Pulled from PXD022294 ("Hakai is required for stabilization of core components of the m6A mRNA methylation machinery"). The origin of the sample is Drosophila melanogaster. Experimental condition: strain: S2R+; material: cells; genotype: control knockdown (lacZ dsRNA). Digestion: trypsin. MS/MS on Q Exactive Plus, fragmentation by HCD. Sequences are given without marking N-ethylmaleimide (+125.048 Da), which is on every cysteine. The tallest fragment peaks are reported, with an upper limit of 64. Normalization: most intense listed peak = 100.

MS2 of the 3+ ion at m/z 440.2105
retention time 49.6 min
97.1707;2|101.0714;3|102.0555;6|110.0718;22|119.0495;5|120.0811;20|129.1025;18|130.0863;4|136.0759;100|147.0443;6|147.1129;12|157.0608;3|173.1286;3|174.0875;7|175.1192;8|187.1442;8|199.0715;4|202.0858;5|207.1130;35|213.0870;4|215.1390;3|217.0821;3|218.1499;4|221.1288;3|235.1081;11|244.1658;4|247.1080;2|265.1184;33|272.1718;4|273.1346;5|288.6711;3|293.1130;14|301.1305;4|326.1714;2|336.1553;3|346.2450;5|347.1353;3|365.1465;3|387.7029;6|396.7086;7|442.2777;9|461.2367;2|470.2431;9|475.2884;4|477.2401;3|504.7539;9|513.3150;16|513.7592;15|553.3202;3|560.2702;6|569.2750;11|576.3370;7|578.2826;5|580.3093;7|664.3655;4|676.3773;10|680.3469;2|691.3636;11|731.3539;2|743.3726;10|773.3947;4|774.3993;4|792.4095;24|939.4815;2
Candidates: {"YESFTDTEKAK": "confident, 99%"}
Chemical formula: C58H87N13O22
Calculated monoisotopic mass: 1317.6089 Da
Error: +0.6 ppm
Backbone bonds with an ion: 10 of 10
Annotation:
102.0555,immonium E
120.0811,immonium F
129.1025,y1-H2O
130.0863,y1-NH3
136.0759,immonium Y
147.1129,y1
199.0715,int. ES-H2O
207.1130,int. SF-CO
217.0821,int. ES
218.1499,y2
235.1081,int. SF
265.1184,a2
288.6711,y5++
293.1130,b2
336.1553,int. SFT
346.2450,y3
387.7029,y7-H2O++
396.7086,y7++
461.2367,y8-H2O++
470.2431,y8++
475.2884,y4
504.7539,y9-H2O++
513.7592,y9++
569.2750,y10-H2O++
576.3370,y5
578.2826,y10++
691.3636,y6
774.3993,y7-H2O
792.4095,y7
939.4815,y8
Probable second peptide in the scan: NSYAAVPR, 2+, precursor 439.23. Ions: y1 175.1192, y2 272.1718, b3 365.1465, y4 442.2777, y5 513.3150, y6 676.3773